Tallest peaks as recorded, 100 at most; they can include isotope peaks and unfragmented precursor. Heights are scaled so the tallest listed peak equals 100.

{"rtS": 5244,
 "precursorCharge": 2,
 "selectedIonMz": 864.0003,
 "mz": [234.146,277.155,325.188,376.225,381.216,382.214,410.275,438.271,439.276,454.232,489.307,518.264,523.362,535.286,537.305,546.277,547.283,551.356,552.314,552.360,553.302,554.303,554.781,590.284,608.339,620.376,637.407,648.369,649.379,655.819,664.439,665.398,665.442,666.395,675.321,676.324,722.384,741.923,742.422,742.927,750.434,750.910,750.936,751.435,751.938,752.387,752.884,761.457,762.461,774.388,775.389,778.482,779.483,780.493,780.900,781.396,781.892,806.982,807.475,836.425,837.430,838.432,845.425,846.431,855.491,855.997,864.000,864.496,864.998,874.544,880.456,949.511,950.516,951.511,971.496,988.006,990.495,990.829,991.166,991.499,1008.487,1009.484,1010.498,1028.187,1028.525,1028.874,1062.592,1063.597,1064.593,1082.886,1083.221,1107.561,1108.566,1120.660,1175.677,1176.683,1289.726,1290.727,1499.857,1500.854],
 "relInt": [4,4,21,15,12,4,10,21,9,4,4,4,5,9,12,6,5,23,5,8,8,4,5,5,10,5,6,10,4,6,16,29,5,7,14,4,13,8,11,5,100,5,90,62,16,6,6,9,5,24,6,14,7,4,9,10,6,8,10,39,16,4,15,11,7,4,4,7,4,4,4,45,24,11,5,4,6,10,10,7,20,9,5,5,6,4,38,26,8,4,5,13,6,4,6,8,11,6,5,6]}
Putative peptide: NLPLNLVINNAGIFSK (confidence 75%)
Ion assignments: 750.434 y14++ | 750.936 y14++ isotope | 751.435 y14++ 2nd isotope | 1062.592 y10 | 665.398 b6 | 1063.597 y10 isotope | 438.271 b4 | 325.188 b3 | 751.938 y14++ 3rd isotope | 381.216 y3 | 742.422 y14-NH3++ isotope | 1289.726 y12 | 648.369 b6-NH3 | 410.275 a4 | 439.276 b4 isotope | 535.286 b5-NH3 | 741.923 y14-NH3++ | 806.982 y15++ | 1176.683 b11 | 1064.593 y10 2nd isotope | 864.496 p++ isotope | 855.491 p-NH3++ | 637.407 a6 | 1290.727 y12 isotope | 1175.677 y11 | 1500.854 y14 isotope | 552.314 b5 | 742.927 y14-NH3++ 2nd isotope | 1499.857 y14 | 864.998 p++ 2nd isotope | 649.379 b6-NH3 isotope | 864.000 p++ | 855.997 p-NH3++ isotope | 234.146 y2

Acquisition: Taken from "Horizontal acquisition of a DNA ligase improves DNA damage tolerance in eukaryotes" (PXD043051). Sampled organism(s): Adineta vaga. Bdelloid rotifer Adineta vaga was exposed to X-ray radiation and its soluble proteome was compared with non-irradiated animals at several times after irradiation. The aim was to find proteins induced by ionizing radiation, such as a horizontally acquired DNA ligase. The sample: material: whole animal soluble protein extract. enzyme=trypsin. Instrument: timsTOF Pro.